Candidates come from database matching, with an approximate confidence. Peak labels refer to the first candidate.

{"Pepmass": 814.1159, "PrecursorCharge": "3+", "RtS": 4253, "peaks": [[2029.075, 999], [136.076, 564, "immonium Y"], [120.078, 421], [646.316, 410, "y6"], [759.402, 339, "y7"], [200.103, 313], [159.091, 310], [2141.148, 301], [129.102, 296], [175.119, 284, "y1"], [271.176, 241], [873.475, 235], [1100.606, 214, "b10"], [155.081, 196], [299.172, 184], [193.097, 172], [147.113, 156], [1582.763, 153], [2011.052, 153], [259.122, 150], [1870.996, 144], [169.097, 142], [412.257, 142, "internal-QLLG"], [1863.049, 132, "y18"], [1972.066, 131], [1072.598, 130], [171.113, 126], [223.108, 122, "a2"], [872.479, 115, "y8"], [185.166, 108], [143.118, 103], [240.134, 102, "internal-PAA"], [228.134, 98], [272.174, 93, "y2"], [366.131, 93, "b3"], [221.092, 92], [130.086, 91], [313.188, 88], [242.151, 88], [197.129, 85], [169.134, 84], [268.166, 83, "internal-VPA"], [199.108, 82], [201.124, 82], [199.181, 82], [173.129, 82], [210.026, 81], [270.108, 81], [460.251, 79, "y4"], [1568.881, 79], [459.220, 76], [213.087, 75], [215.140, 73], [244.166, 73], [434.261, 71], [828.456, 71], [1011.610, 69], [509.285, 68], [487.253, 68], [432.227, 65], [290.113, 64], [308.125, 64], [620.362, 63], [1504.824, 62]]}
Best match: YSDLVGLRPVPAATQLLGESTPR
Assignment confidence: 0.90
Close rivals: none
Mods: none; Formula: C108H178N30O34; Share of listed intensity explained: 27%; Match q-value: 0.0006; Taxon: Candidatus Methylomirabilis; Observed mass: 2439.326 Da; Order taken from the database: Y1-D3, L4-V5, G6-V10, P11-Q15, G18-E19, S20-T21

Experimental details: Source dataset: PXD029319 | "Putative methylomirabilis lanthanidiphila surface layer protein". The sample derives from Candidatus Methylomirabilis lanthanidiphila. Conditions of this sample: material: enriched S-layer patches from bioreactor enrichment culture; medium: nitrite mineral medium with methane; extract: S-layer enrichment (SDS boiling, ultracentrifugation). Digestion: trypsin. Analysis was carried out on Q Exactive.